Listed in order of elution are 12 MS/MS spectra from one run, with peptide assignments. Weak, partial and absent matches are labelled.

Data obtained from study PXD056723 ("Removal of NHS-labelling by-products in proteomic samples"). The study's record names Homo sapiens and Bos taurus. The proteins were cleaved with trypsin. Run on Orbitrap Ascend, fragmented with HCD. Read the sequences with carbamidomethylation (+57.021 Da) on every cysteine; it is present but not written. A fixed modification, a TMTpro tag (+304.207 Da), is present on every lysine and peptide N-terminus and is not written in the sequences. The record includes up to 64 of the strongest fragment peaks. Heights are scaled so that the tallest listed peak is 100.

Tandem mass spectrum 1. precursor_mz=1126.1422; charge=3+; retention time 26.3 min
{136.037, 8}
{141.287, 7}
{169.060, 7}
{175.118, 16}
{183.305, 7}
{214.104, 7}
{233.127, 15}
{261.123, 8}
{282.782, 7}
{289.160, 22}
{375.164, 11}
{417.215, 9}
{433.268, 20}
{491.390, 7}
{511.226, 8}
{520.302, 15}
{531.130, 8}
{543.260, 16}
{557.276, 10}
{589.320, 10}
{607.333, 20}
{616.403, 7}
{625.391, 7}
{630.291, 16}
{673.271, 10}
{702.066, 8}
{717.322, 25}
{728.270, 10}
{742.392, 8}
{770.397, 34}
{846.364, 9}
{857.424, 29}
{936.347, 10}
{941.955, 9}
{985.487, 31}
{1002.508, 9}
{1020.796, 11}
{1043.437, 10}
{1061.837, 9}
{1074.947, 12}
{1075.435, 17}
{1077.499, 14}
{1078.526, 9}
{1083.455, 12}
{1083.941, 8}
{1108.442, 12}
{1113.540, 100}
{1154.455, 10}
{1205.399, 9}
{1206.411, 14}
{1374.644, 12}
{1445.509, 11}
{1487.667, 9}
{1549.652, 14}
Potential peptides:
1. QSSYSQQPYNNQGQQQNM(ox)ESSGS(ph)QGGR picked at isotope +1 0.90
2. QSSYSQQPYNNQGQQQNM(ox)ESS(ph)GSQGGR picked at isotope +1 0.05
The fragments leave the site open.
Protein: TATA-binding protein-associated factor 2N (TAF15, Q92804)
Stretches of unproven order: P8-S20, S21-S23
Assignments for the first candidate:
175.12  y1
233.13  internal PY-CO
261.12  internal PY
289.16  y3
375.16  internal PYN
417.22  y4
433.27  b1
520.30  b2
543.26  y6-H3PO4
589.32  b3-H2O
607.33  b3
630.29  y7-H3PO4
717.32  y8-H3PO4
728.27  y7
770.40  b4
846.36  y9-H3PO4
857.42  b5
936.35  y17-NH3^2
985.49  b6
1113.54  b7

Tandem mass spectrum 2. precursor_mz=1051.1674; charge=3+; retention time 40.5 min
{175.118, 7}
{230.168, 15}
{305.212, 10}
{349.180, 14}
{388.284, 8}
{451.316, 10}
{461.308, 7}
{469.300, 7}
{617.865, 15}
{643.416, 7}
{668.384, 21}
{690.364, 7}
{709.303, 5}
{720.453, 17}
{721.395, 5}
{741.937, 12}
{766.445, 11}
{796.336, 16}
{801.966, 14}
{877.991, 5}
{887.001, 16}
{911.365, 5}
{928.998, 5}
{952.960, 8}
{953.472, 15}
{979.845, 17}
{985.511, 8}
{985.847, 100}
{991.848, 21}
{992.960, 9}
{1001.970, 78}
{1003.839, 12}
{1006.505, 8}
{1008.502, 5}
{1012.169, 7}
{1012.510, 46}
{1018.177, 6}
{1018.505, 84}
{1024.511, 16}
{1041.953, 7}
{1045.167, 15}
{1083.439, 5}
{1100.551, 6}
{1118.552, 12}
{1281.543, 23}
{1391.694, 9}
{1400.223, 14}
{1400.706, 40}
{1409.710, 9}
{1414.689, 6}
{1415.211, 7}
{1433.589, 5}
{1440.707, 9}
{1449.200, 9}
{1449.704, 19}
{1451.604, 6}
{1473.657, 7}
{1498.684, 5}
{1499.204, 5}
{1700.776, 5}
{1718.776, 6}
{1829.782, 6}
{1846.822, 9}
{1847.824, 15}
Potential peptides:
1. AEKPAETPVATS(ph)PTATDSTSGDSSR 0.90
2. AEKPAETPVAT(ph)SPTATDSTSGDSSR 0.05
The fragments leave the site open.
Precursor error: -13.0 ppm
Protein: UV excision repair protein RAD23 homolog B (RAD23B, P54727)
Stretches of unproven order: A1-K3, P4-E6, P8-V9, T11-S12, P13-T14, A15-T16, T19-D22
Assignments for the first candidate:
175.12  y1
305.21  intact tag
349.18  y3
469.30  b3^2
617.87  b6^2
668.38  b7^2
709.30  y7
766.45  b9^2
796.34  y8
801.97  b10^2
887.00  b12-H3PO4^2
911.37  y9
1018.51  p-H3PO4^3
1045.17  p-H2O^3
1083.44  y11
1281.54  y13
1451.60  y15-H3PO4
1718.78  y18-H3PO4

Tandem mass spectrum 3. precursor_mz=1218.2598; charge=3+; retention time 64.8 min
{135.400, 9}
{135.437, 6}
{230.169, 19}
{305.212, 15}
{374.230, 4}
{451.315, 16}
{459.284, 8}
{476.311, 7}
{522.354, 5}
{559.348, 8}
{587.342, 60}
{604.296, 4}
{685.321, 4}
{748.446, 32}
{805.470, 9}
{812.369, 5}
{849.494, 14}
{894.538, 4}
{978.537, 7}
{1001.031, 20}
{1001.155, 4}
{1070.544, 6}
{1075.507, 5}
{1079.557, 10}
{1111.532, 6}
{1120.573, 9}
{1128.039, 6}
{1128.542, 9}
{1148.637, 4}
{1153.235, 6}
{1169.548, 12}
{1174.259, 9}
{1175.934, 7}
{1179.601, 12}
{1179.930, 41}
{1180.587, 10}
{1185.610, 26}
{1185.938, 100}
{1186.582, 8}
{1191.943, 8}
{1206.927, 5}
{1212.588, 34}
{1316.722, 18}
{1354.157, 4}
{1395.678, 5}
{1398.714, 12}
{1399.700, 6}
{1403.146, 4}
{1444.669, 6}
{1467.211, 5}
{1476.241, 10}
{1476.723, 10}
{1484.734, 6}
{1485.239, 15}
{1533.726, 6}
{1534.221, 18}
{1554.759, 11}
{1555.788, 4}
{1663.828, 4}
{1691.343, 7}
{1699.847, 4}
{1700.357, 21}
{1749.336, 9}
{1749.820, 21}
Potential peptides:
1. PGQPPLSQSSDSS(ph)PTRNSEPAGLETPEAK 0.75
2. PGQPPLSQSSDS(ph)SPTRNSEPAGLETPEAK 0.10
The fragments leave the site open.
Protein: Bifunctional glutamate/proline--tRNA ligase (EPRS1, P07814)
Assignments for the first candidate:
305.21  intact tag
451.32  y1
459.28  b2
522.35  y2
559.35  a3
587.34  b3
685.32  internal PTRNSE
748.45  y4
849.49  y5
894.54  b6
978.54  y6
1001.03  y16^2
1075.51  y17-H2O^2
1128.04  y18^2
1128.54  y18^2 isotope
1148.64  y8
1185.61  p-H3PO4^3
1185.94  p-H3PO4^3 isotope
1212.59  p-NH3^3
1316.72  y10
1398.71  b11
1444.67  b25-NH3^2
1484.73  y26-H3PO4^2
1485.24  y26-H3PO4^2 isotope
1533.73  y26^2
1534.22  y26^2 isotope
1554.76  b13-H3PO4

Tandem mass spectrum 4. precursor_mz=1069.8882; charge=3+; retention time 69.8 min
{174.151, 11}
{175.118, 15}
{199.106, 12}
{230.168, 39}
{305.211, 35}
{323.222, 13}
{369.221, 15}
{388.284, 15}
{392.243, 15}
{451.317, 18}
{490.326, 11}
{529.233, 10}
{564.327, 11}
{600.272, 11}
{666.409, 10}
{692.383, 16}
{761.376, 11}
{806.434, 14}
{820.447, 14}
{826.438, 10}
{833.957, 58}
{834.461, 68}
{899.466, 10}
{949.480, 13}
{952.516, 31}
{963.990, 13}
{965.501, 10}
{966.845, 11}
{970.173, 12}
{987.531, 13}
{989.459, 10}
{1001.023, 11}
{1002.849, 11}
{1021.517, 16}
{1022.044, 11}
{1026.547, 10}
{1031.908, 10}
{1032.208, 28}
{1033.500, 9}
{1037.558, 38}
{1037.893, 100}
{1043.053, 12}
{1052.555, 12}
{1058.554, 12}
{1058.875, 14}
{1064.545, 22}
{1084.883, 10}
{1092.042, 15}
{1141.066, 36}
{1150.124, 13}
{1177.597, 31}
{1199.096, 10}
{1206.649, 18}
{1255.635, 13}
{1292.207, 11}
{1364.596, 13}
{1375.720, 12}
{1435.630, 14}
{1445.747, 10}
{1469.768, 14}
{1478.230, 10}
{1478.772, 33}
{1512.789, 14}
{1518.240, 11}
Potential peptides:
1. STAQQELDGKPAS(ph)PTPVIVASHTAN 0.90
Precursor error: -1.3 ppm
Protein: Coatomer subunit beta' (COPB2, P35606)
Stretches of unproven order: T2-A3, L7-D8, P11-S13, P14-V19, S21-N25
Assignments:
305.21  intact tag
392.24  b1
529.23  y5
564.33  b3
600.27  y6
692.38  b4
820.45  b5
833.96  b10^2
834.46  b10^2 isotope
949.48  b6
952.52  b13-H3PO4^2
987.53  y16^2
1001.02  b14-H3PO4^2
1064.55  y18-H2O^2
1092.04  b15-NH3^2
1177.60  b8
1206.65  y12

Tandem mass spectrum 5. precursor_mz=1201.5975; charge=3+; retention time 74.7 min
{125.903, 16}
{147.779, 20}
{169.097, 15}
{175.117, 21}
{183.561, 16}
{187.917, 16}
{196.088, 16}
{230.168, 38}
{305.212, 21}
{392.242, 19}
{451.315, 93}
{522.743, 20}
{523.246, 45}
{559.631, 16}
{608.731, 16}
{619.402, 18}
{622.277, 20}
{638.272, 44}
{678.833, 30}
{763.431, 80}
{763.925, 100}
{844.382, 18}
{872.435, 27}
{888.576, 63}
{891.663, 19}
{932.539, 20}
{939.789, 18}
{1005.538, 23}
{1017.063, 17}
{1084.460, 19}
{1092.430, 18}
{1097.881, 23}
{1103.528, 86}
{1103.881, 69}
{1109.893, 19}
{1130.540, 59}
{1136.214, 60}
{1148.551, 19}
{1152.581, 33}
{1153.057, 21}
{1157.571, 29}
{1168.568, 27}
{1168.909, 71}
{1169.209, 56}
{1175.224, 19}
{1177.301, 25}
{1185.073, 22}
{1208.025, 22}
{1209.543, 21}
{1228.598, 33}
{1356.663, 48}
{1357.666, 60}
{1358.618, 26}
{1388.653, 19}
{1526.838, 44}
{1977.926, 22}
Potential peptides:
1. SHVEDGDIAGAPASS(ph)PEAPPAEQDPVQLK picked at isotope +2 0.70
2. SHVEDGDIAGAPAS(ph)SPEAPPAEQDPVQLK picked at isotope +2 0.20
The fragments leave the site open.
Protein: Ribosome-binding protein 1 (RRBP1, Q9P2E9)
Assignments for the first candidate:
305.21  intact tag
392.24  b1
451.32  y1
522.74  b7^2
523.25  internal PPAEQ
638.27  internal PPAEQD
678.83  b11^2
763.43  y11^2
872.44  b5
888.58  y5
1157.57  b8
1228.60  b9
1356.66  b11
1357.67  b11 isotope
1977.93  b18-H3PO4

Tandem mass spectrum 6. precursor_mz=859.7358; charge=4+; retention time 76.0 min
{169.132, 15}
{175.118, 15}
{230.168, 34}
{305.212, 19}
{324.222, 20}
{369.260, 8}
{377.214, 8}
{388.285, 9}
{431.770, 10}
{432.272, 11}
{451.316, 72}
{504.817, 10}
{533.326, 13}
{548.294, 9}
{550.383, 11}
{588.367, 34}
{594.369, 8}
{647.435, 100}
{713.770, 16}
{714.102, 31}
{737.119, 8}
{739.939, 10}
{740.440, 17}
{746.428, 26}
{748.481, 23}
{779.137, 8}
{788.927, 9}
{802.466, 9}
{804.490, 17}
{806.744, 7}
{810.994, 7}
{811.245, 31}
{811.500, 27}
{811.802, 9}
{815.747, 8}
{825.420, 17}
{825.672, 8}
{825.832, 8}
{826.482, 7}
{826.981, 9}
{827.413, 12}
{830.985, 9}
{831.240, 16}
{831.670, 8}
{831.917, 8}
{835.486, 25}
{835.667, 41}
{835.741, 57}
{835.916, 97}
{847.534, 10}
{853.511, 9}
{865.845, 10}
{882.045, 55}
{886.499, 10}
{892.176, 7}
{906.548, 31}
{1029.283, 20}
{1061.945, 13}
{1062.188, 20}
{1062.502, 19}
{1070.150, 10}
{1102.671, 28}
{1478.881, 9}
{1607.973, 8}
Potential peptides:
1. KSGPSLNELIPDGYNRCLVAGLLSPR picked at isotope +1 0.25
2. KSGPSLNELIPDGYN(deam)RCLVAGLLSPR 0.10
3. NIHYLFNTALFLIAWRLLIARSQMAR 0.05
Assignments for the first candidate:
175.12  y1
305.21  intact tag
369.26  b1^2
533.33  b5^2

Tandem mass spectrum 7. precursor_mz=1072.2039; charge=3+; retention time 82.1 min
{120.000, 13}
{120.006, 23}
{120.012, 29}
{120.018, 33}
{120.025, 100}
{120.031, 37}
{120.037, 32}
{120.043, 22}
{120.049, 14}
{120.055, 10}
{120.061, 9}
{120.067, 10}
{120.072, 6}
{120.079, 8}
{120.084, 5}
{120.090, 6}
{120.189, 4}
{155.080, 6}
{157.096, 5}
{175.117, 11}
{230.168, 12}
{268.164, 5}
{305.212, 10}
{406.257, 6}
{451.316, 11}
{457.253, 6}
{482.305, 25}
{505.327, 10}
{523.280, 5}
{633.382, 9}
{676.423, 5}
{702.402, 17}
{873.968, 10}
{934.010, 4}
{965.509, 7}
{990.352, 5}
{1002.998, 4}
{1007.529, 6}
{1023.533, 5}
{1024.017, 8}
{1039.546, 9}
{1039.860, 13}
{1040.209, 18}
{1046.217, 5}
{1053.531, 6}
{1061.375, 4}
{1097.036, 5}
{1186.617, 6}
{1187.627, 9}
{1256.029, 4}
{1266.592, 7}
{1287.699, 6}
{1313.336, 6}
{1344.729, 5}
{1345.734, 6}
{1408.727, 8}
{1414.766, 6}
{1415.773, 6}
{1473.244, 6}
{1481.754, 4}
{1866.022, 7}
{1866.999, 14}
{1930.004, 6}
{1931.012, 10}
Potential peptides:
1. TVQS(ph)PNSSVPSPGLAGPVTM(ox)TSVHPPIR picked at isotope +1 0.85
Stretches of unproven order: S4-V9, P10-T19, M20-H24, P25-I27
Assignments:
175.12  y1
305.21  intact tag
406.26  b1
482.31  y4
505.33  b2
633.38  b3
702.40  b4-H3PO4
965.51  y19^2
1053.53  y9
1186.62  b9-H3PO4
1187.63  b9-H3PO4 isotope
1266.59  b9-H2O
1414.77  y14-CH4SO
1415.77  y14-CH4SO isotope
1930.00  y19
1931.01  y19 isotope

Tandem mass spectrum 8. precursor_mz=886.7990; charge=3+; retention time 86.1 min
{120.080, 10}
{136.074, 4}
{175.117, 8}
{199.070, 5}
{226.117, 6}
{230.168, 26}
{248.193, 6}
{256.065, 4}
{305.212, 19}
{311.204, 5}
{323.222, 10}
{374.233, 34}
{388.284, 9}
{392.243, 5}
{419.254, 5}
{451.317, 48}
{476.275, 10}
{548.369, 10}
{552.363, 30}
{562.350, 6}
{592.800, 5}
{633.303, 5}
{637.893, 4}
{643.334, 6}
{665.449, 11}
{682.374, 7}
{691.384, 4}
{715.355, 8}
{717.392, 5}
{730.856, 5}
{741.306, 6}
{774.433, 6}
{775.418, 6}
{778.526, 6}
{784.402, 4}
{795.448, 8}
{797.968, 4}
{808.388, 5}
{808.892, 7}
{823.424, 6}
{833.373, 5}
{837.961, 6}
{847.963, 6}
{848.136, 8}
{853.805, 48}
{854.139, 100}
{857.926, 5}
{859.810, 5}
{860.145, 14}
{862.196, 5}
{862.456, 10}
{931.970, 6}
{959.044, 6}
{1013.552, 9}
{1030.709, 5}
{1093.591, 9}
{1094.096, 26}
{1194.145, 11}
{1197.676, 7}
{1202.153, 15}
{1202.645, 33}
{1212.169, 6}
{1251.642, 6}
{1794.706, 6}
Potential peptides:
1. S(ph)PGDTAKDALFASQEK picked at isotope +1 0.90
Stretches of unproven order: P2-D4, T5-D8, A9-L10, F11-A12, S13-E15
Assignments:
120.08  imm(F)
305.21  intact tag
451.32  y1
562.35  y2-H2O
643.33  b4-H3PO4
691.38  y3-NH3
717.39  b9-H3PO4^2
730.86  b8^2
741.31  b4
795.45  y4
853.81  p-H3PO4^3
854.14  p-H3PO4^3 isotope
931.97  b12^2
959.04  y12^2
1013.55  y6
1093.59  y15^2
1094.10  y15^2 isotope
1197.68  y8

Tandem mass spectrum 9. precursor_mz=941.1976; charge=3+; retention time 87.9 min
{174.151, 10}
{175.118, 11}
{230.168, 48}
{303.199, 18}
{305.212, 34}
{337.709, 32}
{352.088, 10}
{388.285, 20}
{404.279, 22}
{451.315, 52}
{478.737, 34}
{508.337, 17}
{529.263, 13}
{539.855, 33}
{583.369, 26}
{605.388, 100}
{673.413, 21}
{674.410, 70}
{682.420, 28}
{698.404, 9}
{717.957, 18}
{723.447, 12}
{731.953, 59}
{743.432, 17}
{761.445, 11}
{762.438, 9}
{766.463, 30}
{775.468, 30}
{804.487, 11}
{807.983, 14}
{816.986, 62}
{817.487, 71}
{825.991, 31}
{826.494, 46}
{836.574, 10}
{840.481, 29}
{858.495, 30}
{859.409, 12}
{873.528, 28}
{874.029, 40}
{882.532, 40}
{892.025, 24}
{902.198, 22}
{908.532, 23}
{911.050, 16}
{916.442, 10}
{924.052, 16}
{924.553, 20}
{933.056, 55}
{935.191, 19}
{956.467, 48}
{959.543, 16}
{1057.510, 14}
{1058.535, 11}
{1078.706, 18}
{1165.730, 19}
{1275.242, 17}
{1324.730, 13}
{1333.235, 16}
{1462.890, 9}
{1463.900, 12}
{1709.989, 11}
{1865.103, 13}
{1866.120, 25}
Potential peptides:
1. VKLESPTVSTLTPSS(ph)PGK picked at isotope +1 0.98
Protein: Pyrroline-5-carboxylate reductase 2 (PYCR2, Q96C36)
Stretches of unproven order: L3-E4, P6-T7, S14-S15
Assignments:
303.20  y3^2
305.21  intact tag
337.71  y4-H3PO4^2
352.09  internal PSS(ph)
404.28  b1
451.32  y1
478.74  y6^2
508.34  y2
529.26  y7^2
539.86  b4^2
583.37  b5^2
605.39  y3
673.41  b7-H2O^2
674.41  y4-H3PO4
682.42  b7^2
731.95  b8^2
761.45  y5-H3PO4
766.46  b9-H2O^2
775.47  b9^2
816.99  b10-H2O^2
817.49  b10-H2O^2 isotope
825.99  b10^2
826.49  b10^2 isotope
836.57  b2
858.50  y6-H3PO4
859.41  y5
873.53  b11-H2O^2
874.03  b11-H2O^2 isotope
882.53  b11^2
924.05  b12-H2O^2
924.55  b12-H2O^2 isotope
933.06  b12^2
935.19  p-NH3^3
956.47  y6
959.54  y7-H3PO4
1057.51  y7
1078.71  b4
1165.73  b5
1462.89  b8
1463.90  b8 isotope
1865.10  b12
1866.12  b12 isotope

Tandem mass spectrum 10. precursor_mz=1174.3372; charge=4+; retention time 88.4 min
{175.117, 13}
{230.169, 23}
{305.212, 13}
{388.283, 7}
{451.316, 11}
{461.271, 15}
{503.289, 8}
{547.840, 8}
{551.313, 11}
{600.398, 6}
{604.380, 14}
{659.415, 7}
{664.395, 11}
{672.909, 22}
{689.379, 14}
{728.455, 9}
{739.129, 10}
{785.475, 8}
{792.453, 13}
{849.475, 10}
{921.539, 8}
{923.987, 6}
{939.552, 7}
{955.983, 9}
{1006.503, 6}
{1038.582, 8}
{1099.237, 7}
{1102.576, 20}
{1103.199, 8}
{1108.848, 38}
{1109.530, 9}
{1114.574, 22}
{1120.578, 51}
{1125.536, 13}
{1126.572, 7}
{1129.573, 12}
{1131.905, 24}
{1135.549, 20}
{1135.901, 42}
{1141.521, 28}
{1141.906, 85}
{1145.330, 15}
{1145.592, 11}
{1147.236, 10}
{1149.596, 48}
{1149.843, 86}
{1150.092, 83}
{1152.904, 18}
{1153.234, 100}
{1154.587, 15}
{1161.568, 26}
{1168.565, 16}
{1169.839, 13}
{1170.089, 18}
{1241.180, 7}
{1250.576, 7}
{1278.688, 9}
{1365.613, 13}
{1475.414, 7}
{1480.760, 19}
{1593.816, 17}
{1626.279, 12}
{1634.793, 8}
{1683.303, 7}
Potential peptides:
1. KTQQLHPVLQKPSVFGNDS(ph)DDDDETSVSESLQR picked at isotope +2 0.40
2. KTQQLHPVLQKPS(ph)VFGNDSDDDDETSVSESLQR picked at isotope +2 0.40
3. KTQQLHPVLQKPS(ph)VFGN(deam)DSDDDDETSVSESLQR picked at isotope +1 0.05
Protein: Nuclear speckle splicing regulatory protein 1 (NSRP1, Q9H0G5)
Assignments for the first candidate:
175.12  y1
305.21  intact tag
503.29  y4
547.84  b4^2
604.38  b5^2
664.40  b6-NH3^2
672.91  b6^2
1006.50  y9
1135.55  y10
1250.58  y11
1365.61  y12

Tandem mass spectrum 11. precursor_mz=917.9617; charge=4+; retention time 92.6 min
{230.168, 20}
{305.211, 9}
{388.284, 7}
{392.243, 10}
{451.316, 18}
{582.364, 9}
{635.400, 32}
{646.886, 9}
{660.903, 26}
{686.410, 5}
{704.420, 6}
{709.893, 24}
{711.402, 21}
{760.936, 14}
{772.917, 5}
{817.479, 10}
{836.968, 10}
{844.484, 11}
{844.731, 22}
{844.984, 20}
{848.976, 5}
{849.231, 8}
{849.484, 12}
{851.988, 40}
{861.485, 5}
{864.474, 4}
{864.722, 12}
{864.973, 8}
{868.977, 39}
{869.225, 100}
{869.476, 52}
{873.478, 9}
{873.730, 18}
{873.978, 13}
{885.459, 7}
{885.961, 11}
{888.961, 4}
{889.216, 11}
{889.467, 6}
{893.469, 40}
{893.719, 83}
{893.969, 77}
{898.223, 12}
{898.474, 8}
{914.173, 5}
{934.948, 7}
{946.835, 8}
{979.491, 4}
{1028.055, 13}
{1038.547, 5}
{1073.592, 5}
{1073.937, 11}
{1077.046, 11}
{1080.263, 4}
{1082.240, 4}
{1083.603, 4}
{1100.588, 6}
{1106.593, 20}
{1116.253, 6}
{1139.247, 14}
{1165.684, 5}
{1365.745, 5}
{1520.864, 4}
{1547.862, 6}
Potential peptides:
1. SPEKIEEVLS(ph)PEGS(ph)PSKS(ph)PSK 0.95
Precursor error: -10.1 ppm
Stretches of unproven order: P2-K4, P11-S14, P15-S18, P19-S20
Assignments:
305.21  intact tag
392.24  b1
451.32  y1
582.36  b5^2
635.40  y3
646.89  b6^2
660.90  y7-H3PO4^2
704.42  y4-H3PO4
709.89  y7^2
711.40  b7^2
760.94  b8^2
772.92  y9-H3PO4^2
817.48  b9^2
851.99  b10-H3PO4^2
873.73  y17^3
885.96  y11-H3PO4^2
893.47  p-H3PO4^4
893.72  p-H3PO4^4 isotope
893.97  p-H3PO4^4 2nd isotope
934.95  y11^2
1077.05  b14-H3PO4^2
1520.86  b8

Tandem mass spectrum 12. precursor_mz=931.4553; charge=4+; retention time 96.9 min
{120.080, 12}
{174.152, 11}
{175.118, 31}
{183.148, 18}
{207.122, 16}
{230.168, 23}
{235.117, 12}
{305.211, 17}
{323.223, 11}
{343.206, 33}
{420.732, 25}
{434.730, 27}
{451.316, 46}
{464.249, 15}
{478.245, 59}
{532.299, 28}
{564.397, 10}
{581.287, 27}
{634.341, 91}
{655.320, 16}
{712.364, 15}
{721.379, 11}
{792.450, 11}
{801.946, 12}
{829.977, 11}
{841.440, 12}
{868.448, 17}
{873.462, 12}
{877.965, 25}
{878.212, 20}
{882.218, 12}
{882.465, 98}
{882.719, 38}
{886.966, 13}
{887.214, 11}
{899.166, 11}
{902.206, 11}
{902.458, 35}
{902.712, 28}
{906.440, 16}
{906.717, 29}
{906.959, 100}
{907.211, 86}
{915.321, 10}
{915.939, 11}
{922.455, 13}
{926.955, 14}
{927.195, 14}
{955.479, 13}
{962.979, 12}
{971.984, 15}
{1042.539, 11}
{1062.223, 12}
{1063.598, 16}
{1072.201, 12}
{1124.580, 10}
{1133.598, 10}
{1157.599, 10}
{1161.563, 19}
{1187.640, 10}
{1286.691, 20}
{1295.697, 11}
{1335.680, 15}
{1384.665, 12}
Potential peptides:
1. NSQPHSPTSSLTSGGSLPLLQS(ph)PPSTRLS(ph)PAR picked at isotope +1 0.50
2. NSQPHSPTSSLTSGGSLPLLQS(ph)PPS(ph)TRLSPAR picked at isotope +1 0.15
3. NSQPHSPTSSLTSGGSLPLLQS(ph)PPST(ph)RLSPAR picked at isotope +1 0.05
The fragments leave the site open.
Assignments for the first candidate:
175.12  y1
305.21  intact tag
343.21  y3
434.73  b5^2
478.25  b6^2
532.30  y10-H3PO4^2
581.29  y10^2
634.34  b3
655.32  b10-H2O^2
712.36  b11-NH3^2
841.44  y15-H3PO4^2
868.45  b5
906.44  b16-H2O^2
906.72  p-H3PO4^4
926.96  p-NH3^4
955.48  b6
962.98  b17-H2O^2
971.98  b17^2
1063.60  y10-H3PO4
1124.58  b20-H2O^2
1133.60  b20^2
1161.56  y10